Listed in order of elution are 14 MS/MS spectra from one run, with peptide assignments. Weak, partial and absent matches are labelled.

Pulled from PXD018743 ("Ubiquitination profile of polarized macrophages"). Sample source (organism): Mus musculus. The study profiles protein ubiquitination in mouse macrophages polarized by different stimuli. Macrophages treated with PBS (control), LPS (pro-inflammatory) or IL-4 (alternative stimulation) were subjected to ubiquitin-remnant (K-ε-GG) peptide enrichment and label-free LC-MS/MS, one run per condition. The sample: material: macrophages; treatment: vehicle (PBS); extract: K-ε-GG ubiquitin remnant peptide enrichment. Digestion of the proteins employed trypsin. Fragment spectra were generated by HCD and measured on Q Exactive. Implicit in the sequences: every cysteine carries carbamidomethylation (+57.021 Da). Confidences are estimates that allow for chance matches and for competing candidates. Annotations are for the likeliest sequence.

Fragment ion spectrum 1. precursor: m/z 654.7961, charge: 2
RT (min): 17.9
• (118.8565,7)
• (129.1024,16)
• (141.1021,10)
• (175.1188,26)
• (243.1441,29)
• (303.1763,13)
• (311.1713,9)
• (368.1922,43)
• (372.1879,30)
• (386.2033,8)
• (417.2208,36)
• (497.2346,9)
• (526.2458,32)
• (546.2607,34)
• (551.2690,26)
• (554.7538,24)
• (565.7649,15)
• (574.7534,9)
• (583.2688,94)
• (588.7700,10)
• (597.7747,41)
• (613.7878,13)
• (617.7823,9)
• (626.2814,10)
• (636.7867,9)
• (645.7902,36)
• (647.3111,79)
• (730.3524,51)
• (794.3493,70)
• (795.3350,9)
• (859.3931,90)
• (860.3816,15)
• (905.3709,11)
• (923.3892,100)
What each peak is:
- 175.1188: y1
- 303.1763: y2
- 368.1922: b2-H2O
- 372.1879: int. K(+114.04)E
- 386.2033: b2
- 417.2208: y3
- 497.2346: b3-H2O
- 546.2607: y4
- 551.2690: y8-CH4SO^2+
- 574.7534: y8-NH3^2+
- 583.2688: y8^2+
- 645.7902: p-H2O^2+
- 647.3111: y5
- 730.3524: y6-CH4SO
- 794.3493: y6
- 859.3931: y7-CH4SO
- 905.3709: y7-H2O
- 923.3892: y7
Rank 1: (+42.01)-TK(+114.04)EM(+15.99)TENQR
Certainty: confident, 99%
PTMs: acetylation on the N-terminus, a diglycine remnant of ubiquitin on K2 and oxidation on M4 | Formula: C50H85N17O22S | Error: +0.1 ppm | Cleavages seen: 8 of 8 | Source protein: Macrophage scavenger receptor types I and II (Msr1, P30204) | Protein's organism: Mus musculus

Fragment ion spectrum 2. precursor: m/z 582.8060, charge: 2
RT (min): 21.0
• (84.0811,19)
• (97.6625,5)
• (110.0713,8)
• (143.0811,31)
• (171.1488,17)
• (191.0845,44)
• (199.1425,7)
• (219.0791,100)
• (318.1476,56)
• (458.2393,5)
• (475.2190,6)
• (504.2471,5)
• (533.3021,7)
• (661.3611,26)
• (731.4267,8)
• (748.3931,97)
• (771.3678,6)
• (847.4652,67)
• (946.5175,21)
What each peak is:
- 84.0811: Imm-K-NH3
- 171.1488: int. VV-CO
- 191.0845: a2
- 199.1425: int. VV
- 219.0791: b2
- 318.1476: b3
- 504.2471: b5
- 533.3021: y4
- 661.3611: y6
- 748.3931: y7
- 847.4652: y8
Rank 1: SMVVSGAK(+114.04)GSK
Certainty: likely, 80%
Lower-ranked matches: SMVVSGAKGSK(+114.04) [unlikely, 20%]
The peaks do not settle the modification site.
Source protein: DNA-directed RNA polymerase II subunit RPB1 (Polr2a, P08775) | Protein's organism: Mus musculus

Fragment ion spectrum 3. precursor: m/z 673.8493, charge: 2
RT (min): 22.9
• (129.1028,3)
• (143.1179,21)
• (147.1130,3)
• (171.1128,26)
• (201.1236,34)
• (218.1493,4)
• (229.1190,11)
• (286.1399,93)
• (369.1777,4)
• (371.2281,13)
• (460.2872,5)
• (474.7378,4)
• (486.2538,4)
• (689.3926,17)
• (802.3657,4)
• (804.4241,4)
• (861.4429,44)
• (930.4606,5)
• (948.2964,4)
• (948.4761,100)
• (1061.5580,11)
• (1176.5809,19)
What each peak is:
- 129.1028: y1-H2O
- 143.1179: a2
- 147.1130: y1
- 171.1128: b2
- 201.1236: y2-NH3
- 218.1493: y2
- 229.1190: int. DI
- 286.1399: b3
- 460.2872: y3
- 474.7378: y8^2+
- 486.2538: b5
- 689.3926: y5
- 804.4241: y6
- 861.4429: y7
- 930.4606: y8-H2O
- 948.4761: y8
- 1061.5580: y9
- 1176.5809: y10
Rank 1: VADISGDTQK(+114.04)AK
Certainty: confident, 99%
PTMs: a diglycine remnant of ubiquitin on K10 | Formula: C55H95N17O22 | Error: +0.2 ppm | Cleavages seen: 9 of 11 | Source protein: Staphylococcal nuclease domain-containing protein 1 (Snd1, Q78PY7) | Protein's organism: Mus musculus

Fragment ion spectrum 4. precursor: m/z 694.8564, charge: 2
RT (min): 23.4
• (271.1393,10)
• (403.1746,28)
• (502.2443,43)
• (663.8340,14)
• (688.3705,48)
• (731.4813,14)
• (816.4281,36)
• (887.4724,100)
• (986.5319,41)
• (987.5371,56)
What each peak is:
- 403.1746: b2
- 502.2443: b3
- 688.3705: y7
- 816.4281: y8
- 887.4724: y9
- 986.5319: y10
Rank 1: CK(+114.04)VAQGTANGIR
Certainty: probable, 90%
PTMs: a diglycine remnant of ubiquitin on K2 | Formula: C55H97N21O19S | Error: -0.6 ppm | Cleavages seen: 4 of 11 | Source protein: Interleukin-1 receptor-associated kinase 4 (Irak4, Q8R4K2) | Protein's organism: Mus musculus

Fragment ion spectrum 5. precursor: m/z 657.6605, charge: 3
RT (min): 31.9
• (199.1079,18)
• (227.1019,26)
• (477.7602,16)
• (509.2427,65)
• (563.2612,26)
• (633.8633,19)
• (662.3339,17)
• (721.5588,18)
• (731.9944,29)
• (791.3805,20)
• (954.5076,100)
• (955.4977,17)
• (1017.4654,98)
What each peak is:
- 199.1079: int. PE-CO
- 227.1019: int. PE
- 477.7602: b7^2+
- 509.2427: y9^2+
- 563.2612: y5
- 662.3339: y6
- 791.3805: y7
- 954.5076: b7
- 1017.4654: y9
Rank 1: K(+114.04)RPEVTEPEEVASEEK
Certainty: probable, 90%
PTMs: a diglycine remnant of ubiquitin on K1 | Formula: C82H135N23O33 | Error: +0.2 ppm | Cleavages seen: 4 of 15 | Source protein: Monocarboxylate transporter 4 (Slc16a3, P57787) | Protein's organism: Mus musculus

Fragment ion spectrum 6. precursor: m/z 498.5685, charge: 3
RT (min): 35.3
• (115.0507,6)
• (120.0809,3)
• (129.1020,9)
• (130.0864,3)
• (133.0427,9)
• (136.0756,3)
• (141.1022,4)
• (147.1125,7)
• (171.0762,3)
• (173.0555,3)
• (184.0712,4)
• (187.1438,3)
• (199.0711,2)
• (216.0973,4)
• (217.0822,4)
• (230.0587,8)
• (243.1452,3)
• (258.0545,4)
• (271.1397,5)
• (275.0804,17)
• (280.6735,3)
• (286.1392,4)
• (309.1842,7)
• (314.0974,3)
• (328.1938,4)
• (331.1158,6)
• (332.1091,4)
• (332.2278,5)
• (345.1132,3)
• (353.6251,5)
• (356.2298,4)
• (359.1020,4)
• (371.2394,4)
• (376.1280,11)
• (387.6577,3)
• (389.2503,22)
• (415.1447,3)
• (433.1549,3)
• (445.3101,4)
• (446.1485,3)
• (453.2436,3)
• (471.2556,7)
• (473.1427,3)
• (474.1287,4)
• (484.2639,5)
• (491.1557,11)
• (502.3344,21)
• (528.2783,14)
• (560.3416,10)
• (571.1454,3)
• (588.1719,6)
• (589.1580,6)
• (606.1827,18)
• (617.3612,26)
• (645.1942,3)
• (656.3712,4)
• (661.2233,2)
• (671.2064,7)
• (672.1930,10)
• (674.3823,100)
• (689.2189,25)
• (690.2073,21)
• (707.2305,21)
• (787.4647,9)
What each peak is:
- 129.1020: y1-H2O
- 130.0864: y1-NH3
- 133.0427: a1
- 147.1125: y1
- 173.0555: int. GD
- 199.0711: int. TD-H2O
- 216.0973: int. NT
- 217.0822: int. TD
- 258.0545: b2-NH3
- 275.0804: b2
- 286.1392: int. IGD
- 309.1842: y4^2+
- 314.0974: int. TDD-H2O
- 332.1091: int. TDD
- 356.2298: int. LK(+114.04)
- 359.1020: b3-NH3
- 371.2394: y2-H2O
- 376.1280: b3
- 389.2503: y2
- 433.1549: int. TDDT
- 446.1485: int. NTDD
- 471.2556: int. DLK(+114.04)
- 473.1427: b4-H2O
- 474.1287: b4-NH3
- 491.1557: b4
- 502.3344: y3
- 528.2783: int. GDLK(+114.04)
- 588.1719: b5-H2O
- 589.1580: b5-NH3
- 606.1827: b5
- 617.3612: y4
- 656.3712: y5-H2O
- 674.3823: y5
- 689.2189: b6-H2O
- 690.2073: b6-NH3
- 707.2305: b6
- 787.4647: y6
Rank 1: CNTDDTIGDLK(+114.04)K
Certainty: confident, 99%
PTMs: a diglycine remnant of ubiquitin on K11 | Formula: C59H100N18O25S | Error: +0.6 ppm | Cleavages seen: 10 of 11

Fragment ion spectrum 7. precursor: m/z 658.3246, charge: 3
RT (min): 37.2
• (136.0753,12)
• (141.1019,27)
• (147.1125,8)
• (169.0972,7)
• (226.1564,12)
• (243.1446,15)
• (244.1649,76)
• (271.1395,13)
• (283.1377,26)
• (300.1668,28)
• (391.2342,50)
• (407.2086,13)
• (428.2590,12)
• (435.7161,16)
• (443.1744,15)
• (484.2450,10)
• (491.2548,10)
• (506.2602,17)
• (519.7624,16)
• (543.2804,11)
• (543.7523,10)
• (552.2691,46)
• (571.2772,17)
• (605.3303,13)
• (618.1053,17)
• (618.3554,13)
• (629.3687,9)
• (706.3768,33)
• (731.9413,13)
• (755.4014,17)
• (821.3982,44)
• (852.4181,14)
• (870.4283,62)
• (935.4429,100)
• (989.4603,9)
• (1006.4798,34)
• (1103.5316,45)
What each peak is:
- 141.1019: int. PA-CO
- 147.1125: y1
- 169.0972: int. PA
- 226.1564: y2-H2O
- 244.1649: y2
- 283.1377: b2-NH3
- 300.1668: b2
- 391.2342: y3
- 428.2590: b3
- 435.7161: b7^2+
- 443.1744: int. PTED
- 484.2450: b8^2+
- 506.2602: y4
- 519.7624: b9^2+
- 543.7523: y10-NH3^2+
- 552.2691: y10^2+
- 605.3303: y5
- 706.3768: y6
- 755.4014: b6
- 821.3982: y7
- 852.4181: b7-H2O
- 870.4283: b7
- 935.4429: y8
- 989.4603: y9-NH3
- 1006.4798: y9
- 1103.5316: y10
Rank 1: GK(+114.04)KPTEDPANDTVDFPK
Certainty: probable, 85%
Lower-ranked matches: GKK(+114.04)PTEDPANDTVDFPK [unlikely, 15%]
The peaks do not settle the modification site.
PTMs: a diglycine remnant of ubiquitin on K2 | Formula: C85H133N23O31 | Error: -0.9 ppm | Cleavages seen: 13 of 16

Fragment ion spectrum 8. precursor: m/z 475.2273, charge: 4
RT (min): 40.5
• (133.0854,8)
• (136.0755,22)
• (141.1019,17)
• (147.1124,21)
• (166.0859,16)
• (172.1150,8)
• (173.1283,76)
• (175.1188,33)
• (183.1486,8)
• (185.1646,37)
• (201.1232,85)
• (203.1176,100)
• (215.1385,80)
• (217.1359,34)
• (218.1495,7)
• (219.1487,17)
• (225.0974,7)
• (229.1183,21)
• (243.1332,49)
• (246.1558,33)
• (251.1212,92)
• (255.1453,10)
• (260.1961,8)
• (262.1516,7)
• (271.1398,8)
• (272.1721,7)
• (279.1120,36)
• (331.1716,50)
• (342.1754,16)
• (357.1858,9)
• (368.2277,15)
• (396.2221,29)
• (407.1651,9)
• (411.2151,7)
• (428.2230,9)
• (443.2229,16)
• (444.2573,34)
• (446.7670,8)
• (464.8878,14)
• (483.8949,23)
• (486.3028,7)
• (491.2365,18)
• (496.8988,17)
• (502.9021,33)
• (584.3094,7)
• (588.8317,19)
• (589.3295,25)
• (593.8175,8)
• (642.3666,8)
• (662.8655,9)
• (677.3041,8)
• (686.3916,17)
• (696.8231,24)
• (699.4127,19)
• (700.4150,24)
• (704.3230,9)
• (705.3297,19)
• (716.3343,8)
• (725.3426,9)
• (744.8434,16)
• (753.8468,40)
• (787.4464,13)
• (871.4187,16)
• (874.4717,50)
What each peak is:
- 251.1212: a2
- 255.1453: y2
- 279.1120: b2
- 342.1754: y3
- 407.1651: int. PGDH
- 443.2229: y4
- 491.2365: y8-H2O^2+
- 502.9021: y13^3+
- 696.8231: y12-NH3^2+
- 705.3297: y12^2+
- 744.8434: y13-H2O^2+
- 753.8468: y13^2+
- 871.4187: y7
Rank 1: FMLPGDHTQGEK(+114.04)TSHV
Certainty: probable, 90%
PTMs: a diglycine remnant of ubiquitin on K12 | Formula: C81H124N24O27S | Error: +0.7 ppm | Cleavages seen: 7 of 15 | Source protein: Metalloreductase STEAP3 (Steap3, Q8CI59) | Protein's organism: Mus musculus

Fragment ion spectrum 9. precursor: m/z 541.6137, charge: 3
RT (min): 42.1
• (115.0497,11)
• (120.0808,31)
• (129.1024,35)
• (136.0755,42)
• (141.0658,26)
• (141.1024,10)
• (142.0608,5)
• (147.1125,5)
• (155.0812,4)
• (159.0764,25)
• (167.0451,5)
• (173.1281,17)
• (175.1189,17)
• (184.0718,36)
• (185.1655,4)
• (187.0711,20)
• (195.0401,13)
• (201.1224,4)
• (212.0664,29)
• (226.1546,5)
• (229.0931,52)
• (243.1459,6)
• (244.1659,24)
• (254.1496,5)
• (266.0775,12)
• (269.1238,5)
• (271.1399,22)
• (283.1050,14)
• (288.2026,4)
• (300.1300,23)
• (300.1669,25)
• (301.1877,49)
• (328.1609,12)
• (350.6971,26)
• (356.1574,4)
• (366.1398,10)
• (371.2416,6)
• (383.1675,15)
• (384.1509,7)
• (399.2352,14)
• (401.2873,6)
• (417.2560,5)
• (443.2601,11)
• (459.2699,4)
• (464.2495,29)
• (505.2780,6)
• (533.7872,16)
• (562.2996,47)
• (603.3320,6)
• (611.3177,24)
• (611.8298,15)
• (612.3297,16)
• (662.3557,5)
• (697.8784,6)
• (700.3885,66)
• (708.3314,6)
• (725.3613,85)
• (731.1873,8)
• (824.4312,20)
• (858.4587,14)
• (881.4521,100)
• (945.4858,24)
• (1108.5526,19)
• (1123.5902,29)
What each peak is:
- 120.0808: Imm-F
- 129.1024: y1-H2O
- 136.0755: Imm-Y
- 147.1125: y1
- 155.0812: int. GP
- 173.1281: int. TV-CO
- 201.1224: int. TV
- 212.0664: b2-NH3
- 226.1546: y2-H2O
- 229.0931: b2
- 244.1659: y2
- 271.1399: int. GVN
- 283.1050: b3-NH3
- 300.1300: b3
- 300.1669: int. K(+114.04)G
- 301.1877: y3
- 383.1675: b4-H2O
- 384.1509: b4-NH3
- 399.2352: int. VK(+114.04)G
- 443.2601: int. TVK(+114.04)
- 464.2495: y4
- 562.2996: y9^2+
- 611.3177: y5
- 611.8298: y10^2+
- 612.3297: y10^2+ M+1
- 662.3557: y11^2+
- 697.8784: y12^2+
- 708.3314: y6-NH3
- 725.3613: y6
- 824.4312: y7
- 881.4521: y8
- 1123.5902: y9
Rank 1: NNATVK(+114.04)GVNFYGPK
Certainty: confident, 99%
PTMs: a diglycine remnant of ubiquitin on K6 | Formula: C72H111N21O22 | Error: -1.2 ppm | Cleavages seen: 12 of 13 | Source protein: DDB1- and CUL4-associated factor 8 (Dcaf8, Q8N7N5) | Protein's organism: Mus musculus

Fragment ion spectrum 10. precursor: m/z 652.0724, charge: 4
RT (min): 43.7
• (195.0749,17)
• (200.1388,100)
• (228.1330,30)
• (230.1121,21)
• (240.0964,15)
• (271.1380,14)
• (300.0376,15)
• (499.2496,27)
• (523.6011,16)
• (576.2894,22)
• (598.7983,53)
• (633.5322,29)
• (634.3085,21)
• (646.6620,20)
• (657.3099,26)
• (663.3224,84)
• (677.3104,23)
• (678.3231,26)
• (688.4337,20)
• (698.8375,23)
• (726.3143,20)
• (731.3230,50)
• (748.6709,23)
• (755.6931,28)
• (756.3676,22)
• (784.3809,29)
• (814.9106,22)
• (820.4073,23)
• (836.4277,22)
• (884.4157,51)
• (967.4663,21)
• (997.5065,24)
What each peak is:
- 200.1388: a2
- 228.1330: b2
- 230.1121: int. TQ
- 499.2496: y8^2+
- 576.2894: y4
- 598.7983: y10^2+
- 663.3224: y11^2+
- 755.6931: y18^3+
- 784.3809: y12^2+
- 836.4277: b7
- 884.4157: y7
- 967.4663: b8
- 997.5065: y8
Rank 1: NIIHETQMAK(+114.04)EAQLGNHQICR
Certainty: confident, 99%
PTMs: a diglycine remnant of ubiquitin on K10 | Formula: C107H177N37O35S2 | Error: -1.7 ppm | Cleavages seen: 10 of 20 | Source protein: Tetratricopeptide repeat protein 17 (Ttc17, E9PVB5) | Protein's organism: Mus musculus

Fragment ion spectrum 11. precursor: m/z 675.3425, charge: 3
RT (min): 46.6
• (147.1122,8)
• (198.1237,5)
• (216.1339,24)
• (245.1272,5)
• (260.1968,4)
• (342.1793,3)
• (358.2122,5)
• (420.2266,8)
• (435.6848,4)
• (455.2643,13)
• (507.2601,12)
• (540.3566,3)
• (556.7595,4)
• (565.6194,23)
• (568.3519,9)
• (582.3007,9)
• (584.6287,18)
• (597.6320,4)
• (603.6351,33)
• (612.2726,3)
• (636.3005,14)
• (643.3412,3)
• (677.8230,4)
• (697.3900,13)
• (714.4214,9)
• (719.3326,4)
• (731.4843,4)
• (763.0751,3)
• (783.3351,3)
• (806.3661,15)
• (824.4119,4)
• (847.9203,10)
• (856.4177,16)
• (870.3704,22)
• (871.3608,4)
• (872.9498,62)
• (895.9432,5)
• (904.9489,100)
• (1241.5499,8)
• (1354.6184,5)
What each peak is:
- 147.1122: y1
- 198.1237: b2-H2O
- 216.1339: b2
- 245.1272: y4-H2O^2+
- 260.1968: y2
- 342.1793: int. PPF
- 358.2122: int. PFL
- 420.2266: y3
- 435.6848: y7^2+
- 455.2643: int. PPFL
- 507.2601: y4
- 556.7595: y8^2+
- 568.3519: int. PPFLL
- 603.6351: y14^3+
- 612.2726: y9-H2O^2+
- 636.3005: y5
- 677.8230: y10^2+
- 697.3900: int. PPFLLE
- 783.3351: y6
- 806.3661: y7-CH4SO
- 847.9203: y13-NH3^2+
- 856.4177: y13^2+
- 870.3704: y7
- 872.9498: y14-CH4SO^2+
- 895.9432: y14-H2O^2+
- 904.9489: y14^2+
- 1241.5499: y9
- 1354.6184: y10
Rank 1: SKPPFLLEK(+114.04)SM(+15.99)ESCLK
Certainty: confident, 99%
PTMs: a diglycine remnant of ubiquitin on K9 and oxidation on M11 | Formula: C88H146N22O28S2 | Error: -3.0 ppm | Cleavages seen: 12 of 15 | Source protein: Nck-associated protein 1-like (Nckap1l, Q8K1X4) | Protein's organism: Mus musculus

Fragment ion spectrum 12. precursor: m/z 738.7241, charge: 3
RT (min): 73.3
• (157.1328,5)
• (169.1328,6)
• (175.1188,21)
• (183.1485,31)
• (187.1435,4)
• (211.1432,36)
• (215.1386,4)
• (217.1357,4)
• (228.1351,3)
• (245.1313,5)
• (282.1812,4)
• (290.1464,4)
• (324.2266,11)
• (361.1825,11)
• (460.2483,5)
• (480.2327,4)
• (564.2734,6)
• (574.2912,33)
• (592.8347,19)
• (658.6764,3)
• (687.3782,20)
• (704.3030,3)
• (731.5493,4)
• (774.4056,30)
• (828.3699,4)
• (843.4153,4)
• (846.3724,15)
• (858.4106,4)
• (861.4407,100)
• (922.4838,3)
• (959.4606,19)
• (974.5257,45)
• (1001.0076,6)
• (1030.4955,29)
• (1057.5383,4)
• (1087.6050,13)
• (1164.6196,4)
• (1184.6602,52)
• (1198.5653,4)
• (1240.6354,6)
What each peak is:
- 175.1188: y1
- 183.1485: int. PL-CO
- 211.1432: int. PL
- 228.1351: int. LN
- 282.1812: int. LAP
- 290.1464: y2
- 324.2266: int. PLL
- 361.1825: y3
- 460.2483: y4
- 480.2327: b8^2+
- 564.2734: b10^2+
- 574.2912: y5
- 592.8347: y11^2+
- 687.3782: y6
- 774.4056: y7
- 828.3699: b7-H2O
- 846.3724: b7
- 861.4407: y8
- 959.4606: b8
- 974.5257: y9
- 1030.4955: b9
- 1087.6050: y10
- 1184.6602: y11
- 1240.6354: b11
Rank 1: ATK(+114.04)CAEALAPLLSSLNVADR
Certainty: confident, 99%
PTMs: a diglycine remnant of ubiquitin on K3 | Formula: C93H160N28O32S | Error: +1.4 ppm | Cleavages seen: 13 of 19 | Source protein: Serine/threonine-protein phosphatase 6 regulatory ankyrin repeat subunit C (Ankrd52, Q8BTI7) | Protein's organism: Mus musculus

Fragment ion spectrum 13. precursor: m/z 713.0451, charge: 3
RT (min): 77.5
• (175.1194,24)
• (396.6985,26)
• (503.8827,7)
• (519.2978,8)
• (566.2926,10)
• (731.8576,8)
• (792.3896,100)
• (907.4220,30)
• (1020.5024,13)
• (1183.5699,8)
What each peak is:
- 175.1194: y1
- 396.6985: y6^2+
- 519.2978: int. IK(+114.04)Y
- 566.2926: y4
- 792.3896: y6
- 907.4220: y7
- 1020.5024: y8
- 1183.5699: y9
Rank 1: KIEDLIK(+114.04)YLDPEYIDR
Certainty: possible, 55%
Lower-ranked matches: K(+114.04)IEDLIKYLDPEYIDR [unlikely, 35%]
The peaks do not settle the modification site.
Source protein: Dynactin subunit 3 (Dctn3, Q9Z0Y1) | Protein's organism: Mus musculus

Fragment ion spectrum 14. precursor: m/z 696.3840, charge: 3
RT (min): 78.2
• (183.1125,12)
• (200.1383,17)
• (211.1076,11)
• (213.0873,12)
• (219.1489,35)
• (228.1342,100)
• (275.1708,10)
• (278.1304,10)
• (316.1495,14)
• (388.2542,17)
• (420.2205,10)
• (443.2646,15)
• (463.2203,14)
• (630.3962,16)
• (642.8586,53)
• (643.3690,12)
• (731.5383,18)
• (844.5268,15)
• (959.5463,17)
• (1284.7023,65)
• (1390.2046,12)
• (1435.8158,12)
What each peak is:
- 200.1383: a2
- 211.1076: b2-NH3
- 213.0873: int. DP
- 228.1342: b2
- 275.1708: y2
- 316.1495: int. SLD
- 388.2542: y3
- 463.2203: int. FSLD
- 630.3962: y4
- 642.8586: y10^2+
- 844.5268: y6
- 959.5463: y7
- 1284.7023: y10
Rank 1: LNLFSLDPDIDTLK(+114.04)LQK
Certainty: probable, 90%
PTMs: a diglycine remnant of ubiquitin on K14 | Formula: C94H155N23O30 | Error: -0.4 ppm | Cleavages seen: 7 of 16 | Source protein: Dedicator of cytokinesis protein 10 (Dock10, Q8BZN6) | Protein's organism: Mus musculus